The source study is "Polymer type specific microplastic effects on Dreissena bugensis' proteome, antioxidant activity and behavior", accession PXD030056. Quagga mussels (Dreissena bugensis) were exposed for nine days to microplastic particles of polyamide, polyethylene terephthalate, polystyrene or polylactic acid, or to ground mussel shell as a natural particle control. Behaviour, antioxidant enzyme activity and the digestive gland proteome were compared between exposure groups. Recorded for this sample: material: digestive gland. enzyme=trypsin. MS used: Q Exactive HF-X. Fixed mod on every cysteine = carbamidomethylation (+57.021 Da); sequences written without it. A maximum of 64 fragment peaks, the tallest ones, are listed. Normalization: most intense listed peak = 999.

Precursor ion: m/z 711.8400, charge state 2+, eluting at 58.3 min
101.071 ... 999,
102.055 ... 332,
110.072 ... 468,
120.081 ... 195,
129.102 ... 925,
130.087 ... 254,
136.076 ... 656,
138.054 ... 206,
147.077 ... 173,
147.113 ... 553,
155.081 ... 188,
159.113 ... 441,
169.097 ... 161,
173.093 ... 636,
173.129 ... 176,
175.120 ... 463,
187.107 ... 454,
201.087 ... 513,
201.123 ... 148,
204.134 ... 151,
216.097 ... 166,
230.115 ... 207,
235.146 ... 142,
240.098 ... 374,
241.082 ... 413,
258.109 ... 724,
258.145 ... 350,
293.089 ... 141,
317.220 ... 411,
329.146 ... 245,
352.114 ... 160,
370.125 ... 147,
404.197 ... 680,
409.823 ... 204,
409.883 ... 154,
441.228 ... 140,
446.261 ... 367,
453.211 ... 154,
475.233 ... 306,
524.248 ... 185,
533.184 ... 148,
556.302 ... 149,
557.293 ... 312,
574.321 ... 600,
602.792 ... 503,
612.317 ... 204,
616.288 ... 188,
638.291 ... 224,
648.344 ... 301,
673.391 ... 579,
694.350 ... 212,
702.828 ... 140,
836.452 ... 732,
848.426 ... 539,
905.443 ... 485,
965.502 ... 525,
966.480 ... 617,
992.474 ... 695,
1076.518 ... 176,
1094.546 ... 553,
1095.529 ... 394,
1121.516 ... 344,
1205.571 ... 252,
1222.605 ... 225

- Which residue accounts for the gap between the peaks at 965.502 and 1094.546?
  Gap 129.044: glutamate (E), residue mass 129.043.

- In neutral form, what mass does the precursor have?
  1421.665 Da, obtained as 2 × (m/z − 1.00728).

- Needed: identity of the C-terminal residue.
  Lysine, i.e. K.

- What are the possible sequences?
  {"AEQEEYVQEGIK": "firm, 99%"}

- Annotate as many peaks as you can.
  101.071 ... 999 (Imm-Q),
102.055 ... 332 (Imm-E),
110.072 ... 468 (?),
120.081 ... 195 (?),
129.102 ... 925 (y1-18),
130.087 ... 254 (y1-17),
136.076 ... 656 (Imm-Y),
138.054 ... 206 (?),
147.077 ... 173 (?),
147.113 ... 553 (y1),
155.081 ... 188 (?),
159.113 ... 441 (?),
169.097 ... 161 (?),
173.093 ... 636 (a2),
173.129 ... 176 (?),
175.120 ... 463 (?),
187.107 ... 454 (?),
201.087 ... 513 (b2),
201.123 ... 148 (?),
204.134 ... 151 (?),
216.097 ... 166 (?),
230.115 ... 207 (?),
235.146 ... 142 (?),
240.098 ... 374 (?),
241.082 ... 413 (?),
258.109 ... 724 (?),
258.145 ... 350 (?),
293.089 ... 141 (?),
317.220 ... 411 (y3),
329.146 ... 245 (b3),
352.114 ... 160 (?),
370.125 ... 147 (?),
404.197 ... 680 (?),
409.823 ... 204 (?),
409.883 ... 154 (?),
441.228 ... 140 (?),
446.261 ... 367 (y4),
453.211 ... 154 (?),
475.233 ... 306 (?),
524.248 ... 185 (?),
533.184 ... 148 (?),
556.302 ... 149 (y5-18),
557.293 ... 312 (y5-17),
574.321 ... 600 (y5),
602.792 ... 503 (y10-18(2+)),
612.317 ... 204 (?),
616.288 ... 188 (?),
638.291 ... 224 (?),
648.344 ... 301 (?),
673.391 ... 579 (y6),
694.350 ... 212 (?),
702.828 ... 140 (precursor-18(2+)),
836.452 ... 732 (y7),
848.426 ... 539 (?),
905.443 ... 485 (?),
965.502 ... 525 (y8),
966.480 ... 617 (?),
992.474 ... 695 (?),
1076.518 ... 176 (y9-18),
1094.546 ... 553 (y9),
1095.529 ... 394 (?),
1121.516 ... 344 (?),
1205.571 ... 252 (y10-17),
1222.605 ... 225 (y10)